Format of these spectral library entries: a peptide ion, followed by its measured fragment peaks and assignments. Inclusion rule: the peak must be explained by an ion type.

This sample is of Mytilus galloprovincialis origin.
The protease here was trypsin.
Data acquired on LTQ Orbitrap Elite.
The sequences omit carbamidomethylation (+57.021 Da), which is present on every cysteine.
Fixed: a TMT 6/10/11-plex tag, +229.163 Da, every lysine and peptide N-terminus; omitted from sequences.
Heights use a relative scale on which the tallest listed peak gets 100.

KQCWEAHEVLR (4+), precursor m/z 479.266
> 110.071:100% [immonium H]
> 230.170:52% [tag ion]
> 516.314:39% [y4]
> 175.119:26% [y1]
> 159.091:18% [immonium W]
> 387.271:16% [y3]
> 653.372:15% [y5]
> 1190.637:13% [b5]
> 724.412:12% [y6]
> 288.202:7% [y2]
> 102.055:7% [immonium E]
> 631.341:6% [b6^2]
> 853.453:6% [y7]
> 498.303:6% [y4-H2O]
> 271.177:5% [y2-NH3]
> 338.146:4% [internal EAH]
> 835.435:4% [y7-H2O]
> 112.087:3% [immonium R-NH3]
> 133.043:3% [immonium C(cam)]
> 438.262:3% [b3^2]
Match confidence: 99%